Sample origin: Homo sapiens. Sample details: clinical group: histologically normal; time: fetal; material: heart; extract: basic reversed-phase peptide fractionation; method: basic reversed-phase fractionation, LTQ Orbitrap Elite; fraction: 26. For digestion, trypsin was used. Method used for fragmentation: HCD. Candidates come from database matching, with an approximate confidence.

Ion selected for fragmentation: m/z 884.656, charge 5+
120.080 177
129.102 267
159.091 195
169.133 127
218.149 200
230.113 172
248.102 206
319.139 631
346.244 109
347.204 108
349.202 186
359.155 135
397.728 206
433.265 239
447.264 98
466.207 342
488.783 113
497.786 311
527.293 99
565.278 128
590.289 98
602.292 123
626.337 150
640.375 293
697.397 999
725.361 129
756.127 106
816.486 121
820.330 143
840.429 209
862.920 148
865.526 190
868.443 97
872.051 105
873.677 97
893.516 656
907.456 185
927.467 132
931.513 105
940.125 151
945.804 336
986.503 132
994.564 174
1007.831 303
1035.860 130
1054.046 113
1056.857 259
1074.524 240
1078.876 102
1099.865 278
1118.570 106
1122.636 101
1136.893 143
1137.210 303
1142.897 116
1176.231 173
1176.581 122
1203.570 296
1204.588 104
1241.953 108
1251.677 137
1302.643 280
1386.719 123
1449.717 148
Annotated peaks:
120.080,immonium F
129.102,y1-H2O+
159.091,immonium W
218.149,y2+
230.113,int(TQ)
346.244,y3+
349.202,b6++
359.155,int(TQE)
397.728,b7++
447.264,b8++
488.783,b9-H2O++
497.786,b9++
527.293,b4+
626.337,b11++
640.375,b5+
697.397,b6+
816.486,y7+
865.526,a8+
893.516,b8+
907.456,b15++
931.513,y8+
945.804,y24+++
994.564,b9+
1007.831,y25+++
1054.046,y18++
1056.857,y26+++
1099.865,y27+++
1118.570,y19++
1122.636,b10+
1176.231,y29+++
1251.677,b11+
Interpretation: LREQLGPVTQEFWDNLEKETEGLRQEM[Oxidation]SKDLEEVKAK - 90%
Formula: C191H308N52O66S
Calculated monoisotopic mass: 4418.2064 Da
Share of listed intensity explained: 55%
Cleavages seen: 17 of 36
Source protein: Apolipoprotein A-I (APOA1, P02647)
Observed mass: 4418.244 Da
Residues whose order the peaks leave open: L1-Q4, D14-N15, L16-K18, T20-K29, L31-V34, A36-K37